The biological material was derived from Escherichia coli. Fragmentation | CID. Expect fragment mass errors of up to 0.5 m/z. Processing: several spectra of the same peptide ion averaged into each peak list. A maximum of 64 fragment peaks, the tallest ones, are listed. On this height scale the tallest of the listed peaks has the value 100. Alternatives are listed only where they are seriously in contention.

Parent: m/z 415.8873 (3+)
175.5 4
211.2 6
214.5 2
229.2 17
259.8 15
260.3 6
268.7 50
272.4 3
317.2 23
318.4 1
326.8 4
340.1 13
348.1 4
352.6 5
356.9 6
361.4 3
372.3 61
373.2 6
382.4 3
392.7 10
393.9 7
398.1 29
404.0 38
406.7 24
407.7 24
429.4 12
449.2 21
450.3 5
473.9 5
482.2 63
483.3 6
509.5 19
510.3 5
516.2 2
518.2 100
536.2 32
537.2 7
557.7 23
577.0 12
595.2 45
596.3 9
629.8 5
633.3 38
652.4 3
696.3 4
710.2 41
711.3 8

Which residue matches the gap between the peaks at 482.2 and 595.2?
gap=113.0; residue=leucine or isoleucine (L/I); residue mass=113.1

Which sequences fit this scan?
LPAAEIDPTYR 0.90

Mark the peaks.
536.2 = y4, 268.7 = y4++, 518.2 = y9++, 211.2 = b2 +LP, 482.2 = b5 +AAE, 595.2 = b6 +I, 710.2 = b7 +D, 404.0 = b8++ +P, 317.2 = y5-H2O++, 557.7 = y10-H2O++, 483.3 = b5 M+1, 537.2 = y4 M+1, 596.3 = b6 M+1, 711.3 = b7 M+1

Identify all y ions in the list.
y4 and y9.

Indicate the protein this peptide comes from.
Glycerol-3-phosphate transporter (glpT, P08194), residues 14 to 24.

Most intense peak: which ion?
m/z 518.2 is y9++: the last 9 residues (AAEIDPTYR), charge 2+.

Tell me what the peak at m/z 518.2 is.
For m/z 518.2, the assignment is y9++: the last 9 residues (AAEIDPTYR), charge 2+.